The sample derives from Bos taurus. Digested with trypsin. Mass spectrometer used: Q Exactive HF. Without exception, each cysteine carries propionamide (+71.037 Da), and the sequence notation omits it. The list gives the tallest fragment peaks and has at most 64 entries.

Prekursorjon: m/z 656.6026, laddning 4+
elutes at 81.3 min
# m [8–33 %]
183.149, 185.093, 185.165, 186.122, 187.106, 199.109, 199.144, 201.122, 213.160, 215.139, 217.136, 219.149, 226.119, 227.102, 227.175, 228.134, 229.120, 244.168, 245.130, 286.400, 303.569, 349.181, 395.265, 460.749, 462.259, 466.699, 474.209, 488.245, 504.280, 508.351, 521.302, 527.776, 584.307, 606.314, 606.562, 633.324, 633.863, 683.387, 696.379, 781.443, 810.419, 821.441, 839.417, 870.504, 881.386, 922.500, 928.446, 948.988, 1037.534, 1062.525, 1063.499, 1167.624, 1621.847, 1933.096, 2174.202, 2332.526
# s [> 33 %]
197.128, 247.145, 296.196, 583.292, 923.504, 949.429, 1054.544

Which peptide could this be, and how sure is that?
LKEDGDYQLPVVVLMLNLPHSSR - near certain, 99%

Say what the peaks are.
186.122 b3²⁺ | 296.196 internal PVV | 349.181 y3 | 395.265 internal PVVV | 462.259 y8²⁺ | 466.699 b8-NH3²⁺ | 508.351 internal PVVVL | 521.302 y14³⁺ | 527.776 y9²⁺ | 583.292 y5 | 584.307 y10²⁺ | 633.863 y11²⁺ | 683.387 y12²⁺ | 696.379 y6 | 781.443 y14²⁺ | 810.419 y7 | 923.504 y8 | 949.429 b8 | 1037.534 y9-NH3 | 1054.544 y9 | 1062.525 b9 | 1167.624 y10

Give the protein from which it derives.
Mitochondrial intermediate peptidase (MIPEP, A0AAA9SQY1), residues 602 to 624.

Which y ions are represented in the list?
y3, y5, y6, y7, y8, y9, y10, y11, y12 and y14.

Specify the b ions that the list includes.
b3, b8 and b9.